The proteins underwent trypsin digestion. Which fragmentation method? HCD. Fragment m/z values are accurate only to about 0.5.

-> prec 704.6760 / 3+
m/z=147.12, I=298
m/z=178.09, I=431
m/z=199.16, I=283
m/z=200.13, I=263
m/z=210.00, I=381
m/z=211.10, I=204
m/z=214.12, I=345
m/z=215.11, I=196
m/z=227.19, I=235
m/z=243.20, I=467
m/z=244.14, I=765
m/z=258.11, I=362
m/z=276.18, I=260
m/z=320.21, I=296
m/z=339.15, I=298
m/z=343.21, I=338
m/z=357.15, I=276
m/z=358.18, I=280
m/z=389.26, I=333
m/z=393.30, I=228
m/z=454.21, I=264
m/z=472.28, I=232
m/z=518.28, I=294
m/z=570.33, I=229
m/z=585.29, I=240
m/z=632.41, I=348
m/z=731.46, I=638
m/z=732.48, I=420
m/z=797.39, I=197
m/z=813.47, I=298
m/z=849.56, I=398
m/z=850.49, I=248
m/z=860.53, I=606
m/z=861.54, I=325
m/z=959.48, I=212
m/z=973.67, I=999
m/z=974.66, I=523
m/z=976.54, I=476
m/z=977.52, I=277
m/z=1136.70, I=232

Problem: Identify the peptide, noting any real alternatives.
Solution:
- VNENLENYYLEVNELEK	99%

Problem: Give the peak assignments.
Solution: y8 at 973.67, y6 at 731.46, y7 at 860.53, y8 iso1 at 974.66, b8 at 976.54, y5 at 632.41, b2 at 214.12, b3 at 343.21, y3 at 389.26, y7 iso1 at 861.54, b7 at 813.47, y1 at 147.12, y4 at 518.28, b8 iso1 at 977.52, y2 at 276.18, y9 at 1136.70, b5 or b9^2+ at 570.33, b8-NH3 at 959.48

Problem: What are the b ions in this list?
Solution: b2, b3, b7 and b8.

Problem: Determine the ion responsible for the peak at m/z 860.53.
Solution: That peak, m/z 860.53, is y7: the last 7 residues (EVNELEK), charge 1+.